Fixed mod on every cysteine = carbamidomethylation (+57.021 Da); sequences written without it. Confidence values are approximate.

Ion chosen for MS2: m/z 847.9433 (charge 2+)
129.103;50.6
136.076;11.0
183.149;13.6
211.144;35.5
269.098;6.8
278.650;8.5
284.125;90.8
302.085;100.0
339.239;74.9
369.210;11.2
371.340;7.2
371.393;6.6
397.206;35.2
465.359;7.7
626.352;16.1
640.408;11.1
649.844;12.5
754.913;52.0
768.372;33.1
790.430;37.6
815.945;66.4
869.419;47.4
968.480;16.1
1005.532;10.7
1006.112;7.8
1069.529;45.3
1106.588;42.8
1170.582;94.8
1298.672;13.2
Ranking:
1. DAPLKTTVTGLEM(ox)FR, 0.99
Chemical formula: C74H123N19O24S
Monoisotopic mass: 1693.8709 Da
Share of listed intensity explained: 76%
Bond coverage: 9 of 14
Protein: Elongation factor Tu (tuf, A0A3S6QPR2)
Position in protein: 250-264
Taxon: Liquorilactobacillus hordei
Precursor neutral mass: 1693.872 Da
Residues whose order the peaks leave open: G10-R15
Fragment assignments:
ion	m/z
y6	768.372
y7	869.419
y8	968.480
y9	1069.529
y10	1170.582
y11	1298.672
y11^2	649.844
y13^2	754.913
y14^2	790.430
b3	284.125
b4	397.206
b6	626.352
y9-64	1005.532
y10-64	1106.588
prec-64^2	815.945
internal PL-28	183.149
internal PL	211.144
internal PLK	339.239

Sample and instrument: The sample: organism: Liquorilactobacillus hordei; strain: TMW 1.1822; material: whole culture cells; treatment: none (single culture); time: 10 hour; medium: water kefir medium. Enzymatic digestion was performed using trypsin. Measured on Q Exactive HF (HCD).